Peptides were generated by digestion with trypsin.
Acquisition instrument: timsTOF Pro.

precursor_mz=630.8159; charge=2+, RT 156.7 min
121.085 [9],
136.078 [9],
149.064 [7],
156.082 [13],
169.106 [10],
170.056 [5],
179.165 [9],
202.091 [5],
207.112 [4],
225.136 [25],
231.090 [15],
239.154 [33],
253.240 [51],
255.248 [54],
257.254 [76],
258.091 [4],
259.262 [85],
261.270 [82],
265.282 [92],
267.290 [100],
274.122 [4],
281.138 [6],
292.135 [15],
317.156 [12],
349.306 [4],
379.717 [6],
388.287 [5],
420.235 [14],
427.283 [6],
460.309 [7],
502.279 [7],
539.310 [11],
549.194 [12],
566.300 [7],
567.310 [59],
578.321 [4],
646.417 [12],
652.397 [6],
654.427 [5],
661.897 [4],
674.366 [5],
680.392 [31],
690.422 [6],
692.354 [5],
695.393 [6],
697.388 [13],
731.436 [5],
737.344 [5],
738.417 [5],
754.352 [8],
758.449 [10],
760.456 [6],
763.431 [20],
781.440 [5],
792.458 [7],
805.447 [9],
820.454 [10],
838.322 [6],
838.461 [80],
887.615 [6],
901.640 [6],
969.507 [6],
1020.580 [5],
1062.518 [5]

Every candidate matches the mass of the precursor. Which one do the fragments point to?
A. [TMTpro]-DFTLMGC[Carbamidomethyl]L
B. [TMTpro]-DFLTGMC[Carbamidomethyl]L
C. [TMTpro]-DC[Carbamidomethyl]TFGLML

[TMTpro]-DFLTGMC[Carbamidomethyl]L, option B.

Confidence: 99%
Assigned peaks: 274.122 y(2)-H2O, 292.135 y(2), 420.235 b(1), 539.310 a(2), 567.310 b(2), 652.397 a(3), 680.392 b(3), 763.431 b(4)-H2O, 781.440 b(4), 820.454 b(5)-H2O, 838.461 b(5), 969.507 b(6)